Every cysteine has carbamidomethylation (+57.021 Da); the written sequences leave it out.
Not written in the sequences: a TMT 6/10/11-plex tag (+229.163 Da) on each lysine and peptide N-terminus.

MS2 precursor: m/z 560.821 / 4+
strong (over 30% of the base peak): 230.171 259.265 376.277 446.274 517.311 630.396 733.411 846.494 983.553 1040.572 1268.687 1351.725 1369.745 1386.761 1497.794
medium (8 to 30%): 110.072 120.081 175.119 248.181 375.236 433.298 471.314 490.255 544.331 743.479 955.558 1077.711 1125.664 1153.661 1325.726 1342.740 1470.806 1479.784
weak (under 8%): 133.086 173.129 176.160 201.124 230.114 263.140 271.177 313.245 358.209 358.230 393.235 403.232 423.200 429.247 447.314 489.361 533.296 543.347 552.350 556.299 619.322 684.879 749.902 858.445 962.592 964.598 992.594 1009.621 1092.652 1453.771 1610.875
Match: QIFDIHGLDTQIIAASIR
How sure: 99%
Mods: only the fixed ones
Chemical formula: C98[13C]4H167N26[15N]O29
Calculated mass: 2239.2528 Da
Intensity explained: 69%
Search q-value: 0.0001
Protein: Transaldolase (tal, P19669)
Position in protein: 150-167
Neutral mass: 2239.255 Da
Matched peaks:
110.072 immonium H
120.081 immonium F
173.129 SI-CO internal
175.119 y1
201.124 SI internal
230.114 TQ internal
230.171 intact tag
271.177 y2-NH3
358.209 y3-NH3
358.230 b1
375.236 y3
423.200 DIHG internal
429.247 y4-NH3
446.274 y4
471.314 b2
517.311 y5
630.396 y6
733.411 b4
743.479 y7
846.494 b5
955.558 y9-NH3
983.553 b6
1040.572 b7
1125.664 a8
1153.661 b8
1268.687 b9
1351.725 b10-H2O
1369.745 b10
1479.784 b11-H2O
1497.794 b11
1610.875 b12

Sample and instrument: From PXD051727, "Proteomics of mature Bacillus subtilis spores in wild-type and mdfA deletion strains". Origin (species): Bacillus subtilis PY79. Proteolytic enzyme: trypsin. Instrument | Orbitrap Fusion.